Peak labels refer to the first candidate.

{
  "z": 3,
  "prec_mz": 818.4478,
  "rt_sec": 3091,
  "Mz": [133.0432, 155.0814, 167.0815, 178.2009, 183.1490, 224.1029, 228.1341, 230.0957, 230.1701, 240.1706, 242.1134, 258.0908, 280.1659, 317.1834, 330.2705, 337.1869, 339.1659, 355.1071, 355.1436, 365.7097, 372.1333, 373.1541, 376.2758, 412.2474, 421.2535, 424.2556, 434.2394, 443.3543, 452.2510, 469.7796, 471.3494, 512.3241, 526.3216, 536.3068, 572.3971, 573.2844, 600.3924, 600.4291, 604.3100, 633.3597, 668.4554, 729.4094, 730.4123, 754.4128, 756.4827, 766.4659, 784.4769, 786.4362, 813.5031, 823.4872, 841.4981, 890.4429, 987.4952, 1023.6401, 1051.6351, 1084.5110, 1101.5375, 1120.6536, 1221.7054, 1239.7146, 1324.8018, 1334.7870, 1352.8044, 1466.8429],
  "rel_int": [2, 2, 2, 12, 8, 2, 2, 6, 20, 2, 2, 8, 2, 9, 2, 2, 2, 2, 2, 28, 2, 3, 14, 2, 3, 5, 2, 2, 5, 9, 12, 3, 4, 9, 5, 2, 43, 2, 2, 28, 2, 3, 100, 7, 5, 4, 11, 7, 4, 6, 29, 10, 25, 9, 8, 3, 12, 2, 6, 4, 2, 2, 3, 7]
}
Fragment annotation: 376.2758 is y1, 536.3068 is y2, 633.3597 is y3, 317.1834 is y3²⁺, 730.4123 is y4, 365.7097 is y4²⁺, 890.4429 is y5, 987.4952 is y6, 1101.5375 is y7, 471.3494 is b2, 600.3924 is b3, 784.4769 is b5, 841.4981 is b6, 421.2535 is b6²⁺, 469.7796 is b7²⁺, 1051.6351 is b8, 526.3216 is b8²⁺, 1239.7146 is b10, 1352.8044 is b11, 1466.8429 is b12, 1084.5110 is y7-NH3, 766.4659 is b5-H2O, 823.4872 is b6-H2O, 412.2474 is b6-H2O²⁺, 1120.6536 is b9-H2O, 1221.7054 is b10-H2O, 1334.7870 is b11-H2O, 330.2705 is a1, 443.3543 is a2, 572.3971 is a3, 756.4827 is a5, 813.5031 is a6, 1023.6401 is a8, 1324.8018 is a11, 155.0814 is internal-GP, 224.1029 is internal-PSG-H2O, 228.1341 is internal-IN, 230.0957 is internal-PC[Carbamidomethyl]-CO, 242.1134 is internal-PSG, 258.0908 is internal-PC[Carbamidomethyl], 339.1659 is internal-PSGP, 355.1436 is internal-PC[Carbamidomethyl]P, 372.1333 is internal-NPC[Carbamidomethyl], 452.2510 is internal-PSGPI, 133.0432 is immonium C(cam), 230.1701 is cleaved tag
Putative peptide: K[TMT6plex]LEPSGPISTINPC[Carbamidomethyl]PPC[Carbamidomethyl]K[TMT6plex] (prob. 0.90); else [TMT6plex]-KLEPSGPISTINPC[Carbamidomethyl]PPC[Carbamidomethyl]K[TMT6plex] (prob. 0.05)
The doubt is over which residue is modified.
Modified residues: a TMT 6/10/11-plex tag on K1, carbamidomethylation on C14, carbamidomethylation on C17 and a TMT 6/10/11-plex tag on K18
Molecular formula: C102[13C]8H183N25[15N]2O31S2
Mass error: -0.3 ppm
Share of listed intensity explained: 88%
Bond coverage: 14 of 17
Measured neutral mass: 2452.322 Da
Order taken from the database: K1-L2, P4-S5, S9-T10

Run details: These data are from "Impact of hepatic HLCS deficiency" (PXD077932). Material from Mus musculus was analysed. Experimental condition: run type: fraction series; material: liver; genotype: Hlcs floxed; time: 24 h fasted; tmt mix: eGFP-injected control and iCre-injected Hlcs liver knockout; fraction: 4. Peptides were generated by digestion with trypsin. How were the spectra acquired? On Orbitrap Fusion Lumos, using HCD.